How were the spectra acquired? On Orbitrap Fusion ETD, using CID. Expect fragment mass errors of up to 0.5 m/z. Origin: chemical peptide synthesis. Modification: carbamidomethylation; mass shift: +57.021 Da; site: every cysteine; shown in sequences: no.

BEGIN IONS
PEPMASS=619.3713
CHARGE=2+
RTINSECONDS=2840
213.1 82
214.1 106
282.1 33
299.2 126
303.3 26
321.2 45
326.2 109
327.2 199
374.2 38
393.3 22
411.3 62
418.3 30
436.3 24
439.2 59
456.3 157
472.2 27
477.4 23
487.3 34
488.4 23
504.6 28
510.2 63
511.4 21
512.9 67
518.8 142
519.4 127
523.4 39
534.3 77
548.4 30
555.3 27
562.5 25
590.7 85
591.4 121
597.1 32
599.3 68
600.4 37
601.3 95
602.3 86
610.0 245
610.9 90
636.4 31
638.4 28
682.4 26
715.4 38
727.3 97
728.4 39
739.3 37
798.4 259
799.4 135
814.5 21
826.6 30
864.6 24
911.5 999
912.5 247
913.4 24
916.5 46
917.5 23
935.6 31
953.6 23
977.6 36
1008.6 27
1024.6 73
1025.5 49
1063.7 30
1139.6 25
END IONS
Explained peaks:
b2: 214.1
a3: 299.2
b3: 327.2
y3: 374.2
b5: 523.4
y5: 602.3
b6: 636.4
y6: 715.4
y7: 814.5
b8: 864.6
y8: 911.5
y8 iso1: 912.5
b9: 977.6
y9: 1024.6
y9 iso1: 1025.5
Proposed peptides:
1) NVLPVLNNLLE	90%
Mods: none
Formula: C56H96N14O17
Mass error: +16.4 ppm
Cleavages seen: 7 of 10
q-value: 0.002
Precursor neutral mass: 1236.728 Da